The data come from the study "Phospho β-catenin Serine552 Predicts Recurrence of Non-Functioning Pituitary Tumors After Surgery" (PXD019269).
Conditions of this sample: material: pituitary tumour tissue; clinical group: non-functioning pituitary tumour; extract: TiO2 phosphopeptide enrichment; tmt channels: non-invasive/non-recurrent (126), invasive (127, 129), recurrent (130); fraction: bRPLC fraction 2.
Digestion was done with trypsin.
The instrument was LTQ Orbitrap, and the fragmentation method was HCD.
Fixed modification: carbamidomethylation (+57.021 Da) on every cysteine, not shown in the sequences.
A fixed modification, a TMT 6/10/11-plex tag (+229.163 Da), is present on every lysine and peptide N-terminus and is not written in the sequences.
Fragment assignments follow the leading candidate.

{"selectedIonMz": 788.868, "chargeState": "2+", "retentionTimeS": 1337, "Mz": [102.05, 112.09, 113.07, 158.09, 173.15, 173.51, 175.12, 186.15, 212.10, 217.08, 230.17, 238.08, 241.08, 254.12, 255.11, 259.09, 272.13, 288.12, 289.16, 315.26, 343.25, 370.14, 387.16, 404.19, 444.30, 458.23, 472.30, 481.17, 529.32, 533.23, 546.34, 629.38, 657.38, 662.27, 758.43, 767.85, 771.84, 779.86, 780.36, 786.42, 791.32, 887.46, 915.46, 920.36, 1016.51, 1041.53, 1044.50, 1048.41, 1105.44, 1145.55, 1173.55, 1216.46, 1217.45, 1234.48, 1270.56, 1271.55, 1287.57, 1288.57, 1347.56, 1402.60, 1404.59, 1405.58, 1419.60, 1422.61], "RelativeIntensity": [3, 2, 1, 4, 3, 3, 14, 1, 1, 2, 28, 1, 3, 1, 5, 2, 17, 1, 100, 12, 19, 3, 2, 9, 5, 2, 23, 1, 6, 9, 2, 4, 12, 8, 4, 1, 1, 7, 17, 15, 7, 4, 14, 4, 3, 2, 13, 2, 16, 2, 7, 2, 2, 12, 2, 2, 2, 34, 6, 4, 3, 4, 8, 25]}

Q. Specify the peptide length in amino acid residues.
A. It contains 11 residues.

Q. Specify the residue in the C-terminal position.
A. Arginine (R)

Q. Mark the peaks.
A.
* 175.12 = y1
* 289.16 = y2
* 404.19 = y3
* 533.23 = y4
* 662.27 = y5
* 791.32 = y6
* 920.36 = y7
* 1048.41 = y8
* 1105.44 = y9
* 1234.48 = y10
* 343.25 = b1
* 472.30 = b2
* 529.32 = b3
* 657.38 = b4
* 786.42 = b5
* 915.46 = b6
* 1044.50 = b7
* 1173.55 = b8
* 1288.57 = b9
* 158.09 = y1-NH3
* 272.13 = y2-NH3
* 387.16 = y3-NH3
* 1217.45 = y10-NH3
* 1270.56 = b9-H2O
* 1271.55 = b9-NH3
* 315.26 = a1
* 444.30 = a2
* 629.38 = a4
* 758.43 = a5
* 887.46 = a6
* 1016.51 = a7
* 1145.55 = a8
* 779.86 = precursor-H2O 2+
* 780.36 = precursor-NH3 2+
* 241.08 = EE-H2O internal
* 259.09 = EE internal
* 102.05 = Imm-E
* 112.09 = Imm-R-NH3
* 230.17 = intact tag

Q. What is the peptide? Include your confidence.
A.
1. LEGQEEEEDNR | 0.99